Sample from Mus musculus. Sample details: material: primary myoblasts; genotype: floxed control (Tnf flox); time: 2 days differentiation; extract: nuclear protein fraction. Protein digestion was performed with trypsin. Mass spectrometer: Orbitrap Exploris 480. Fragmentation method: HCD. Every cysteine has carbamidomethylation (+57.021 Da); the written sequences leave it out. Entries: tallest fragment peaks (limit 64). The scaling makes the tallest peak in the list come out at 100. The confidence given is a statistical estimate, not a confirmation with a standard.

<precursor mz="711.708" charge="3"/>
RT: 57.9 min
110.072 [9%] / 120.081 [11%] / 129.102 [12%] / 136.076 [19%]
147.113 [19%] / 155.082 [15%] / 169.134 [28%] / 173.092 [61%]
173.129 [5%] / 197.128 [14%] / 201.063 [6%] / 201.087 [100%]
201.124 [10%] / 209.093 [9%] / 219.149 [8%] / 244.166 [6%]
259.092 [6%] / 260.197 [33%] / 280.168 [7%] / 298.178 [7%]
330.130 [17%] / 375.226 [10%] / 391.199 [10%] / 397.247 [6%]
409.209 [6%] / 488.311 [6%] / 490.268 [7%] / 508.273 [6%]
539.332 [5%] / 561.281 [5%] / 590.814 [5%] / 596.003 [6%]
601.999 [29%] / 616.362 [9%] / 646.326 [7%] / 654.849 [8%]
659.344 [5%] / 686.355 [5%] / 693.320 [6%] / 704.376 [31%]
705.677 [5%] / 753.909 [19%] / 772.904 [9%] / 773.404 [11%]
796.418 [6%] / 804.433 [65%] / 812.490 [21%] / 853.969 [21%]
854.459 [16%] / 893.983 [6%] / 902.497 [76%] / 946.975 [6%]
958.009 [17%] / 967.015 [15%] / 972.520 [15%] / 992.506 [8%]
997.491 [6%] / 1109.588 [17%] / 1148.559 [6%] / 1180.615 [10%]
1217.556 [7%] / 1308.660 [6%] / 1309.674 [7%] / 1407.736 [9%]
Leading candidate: AEEPVTVVQAHCPVQLDLK 99%
Modifications: only the fixed ones
Bonds covered: 16 of 18
Source protein: DNA-binding protein SMUBP-2 (Ighmbp2, P40694)
Observed mass: 2132.102 Da
Residues whose order the peaks leave open: A1-E2, P13-V14
Fragment matches: 147.113 -> y1, 260.197 -> y2, 375.226 -> y3, 488.311 -> y4, 616.362 -> y5, 812.490 -> y7, 972.520 -> y8, 1109.588 -> y9, 1180.615 -> y10, 590.814 -> y10++, 1308.660 -> y11, 654.849 -> y11++, 1407.736 -> y12, 704.376 -> y12++, 753.909 -> y13++, 804.433 -> y14++, 853.969 -> y15++, 902.497 -> y16++, 601.999 -> y16+++, 967.015 -> y17++, 201.087 -> b2, 330.130 -> b3, 129.102 -> y1-H2O, 646.326 -> y11-NH3++, 893.983 -> y16-NH3++, 958.009 -> y17-H2O++, 173.092 -> a2, 169.134 -> internal-PV-CO, 173.129 -> internal-VT-CO, 197.128 -> internal-PV, 201.124 -> internal-VT, 259.092 -> internal-EE, 280.168 -> internal-PVT-H2O, 298.178 -> internal-PVT, 397.247 -> internal-PVTV, 110.072 -> imm. H, 1309.674 -> y11 M+1